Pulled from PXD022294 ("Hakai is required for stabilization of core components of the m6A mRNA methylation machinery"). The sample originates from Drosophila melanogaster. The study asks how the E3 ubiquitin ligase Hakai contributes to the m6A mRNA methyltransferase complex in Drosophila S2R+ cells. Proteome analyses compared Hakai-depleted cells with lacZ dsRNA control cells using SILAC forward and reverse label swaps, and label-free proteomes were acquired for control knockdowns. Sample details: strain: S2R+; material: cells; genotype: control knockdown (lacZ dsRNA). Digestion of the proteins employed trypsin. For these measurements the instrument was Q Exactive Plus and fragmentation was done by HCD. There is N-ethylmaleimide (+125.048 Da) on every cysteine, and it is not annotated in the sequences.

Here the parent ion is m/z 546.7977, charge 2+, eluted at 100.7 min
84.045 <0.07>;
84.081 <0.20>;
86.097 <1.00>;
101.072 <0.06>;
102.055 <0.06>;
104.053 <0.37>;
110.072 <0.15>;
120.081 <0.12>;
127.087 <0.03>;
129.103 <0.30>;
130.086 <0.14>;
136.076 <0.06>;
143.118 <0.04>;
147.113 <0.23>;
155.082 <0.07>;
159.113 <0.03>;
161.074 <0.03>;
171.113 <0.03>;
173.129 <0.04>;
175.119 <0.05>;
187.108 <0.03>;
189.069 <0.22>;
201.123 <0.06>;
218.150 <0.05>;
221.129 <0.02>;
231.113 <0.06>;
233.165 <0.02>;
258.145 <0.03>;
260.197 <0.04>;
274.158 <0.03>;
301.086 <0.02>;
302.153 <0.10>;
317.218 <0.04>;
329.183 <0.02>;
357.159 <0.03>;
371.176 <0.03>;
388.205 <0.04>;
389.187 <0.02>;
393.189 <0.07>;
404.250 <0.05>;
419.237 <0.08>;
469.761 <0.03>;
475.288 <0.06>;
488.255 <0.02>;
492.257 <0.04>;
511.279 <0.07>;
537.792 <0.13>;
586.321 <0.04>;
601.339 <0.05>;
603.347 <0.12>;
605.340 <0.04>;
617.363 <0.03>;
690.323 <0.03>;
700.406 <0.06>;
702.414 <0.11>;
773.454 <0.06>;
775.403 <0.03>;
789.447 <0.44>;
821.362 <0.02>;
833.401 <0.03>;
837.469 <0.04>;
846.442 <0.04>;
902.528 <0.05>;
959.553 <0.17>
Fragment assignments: y1 +K 147.113, y2 +I 260.197, y3 +C 488.255, y4 +L 601.339, y5 +V 700.406, y6 +H 837.469, y6++ 419.237, y7++ +T 469.761, b2 +[Delta:H(2)C(2)]-AG 155.082, b4 +TH 393.189, b5 +V 492.257, b6 +L 605.340, b7 +C 833.401, y1-H2O 129.103, y1-NH3 130.086, a2 127.087, parent-H2O++ 537.792, immonium K-NH3 84.081, immonium L/I 86.097, immonium H 110.072
Proposed sequence: [Delta:H(2)C(2)]-AGTHVLCIK [tentative, 50%]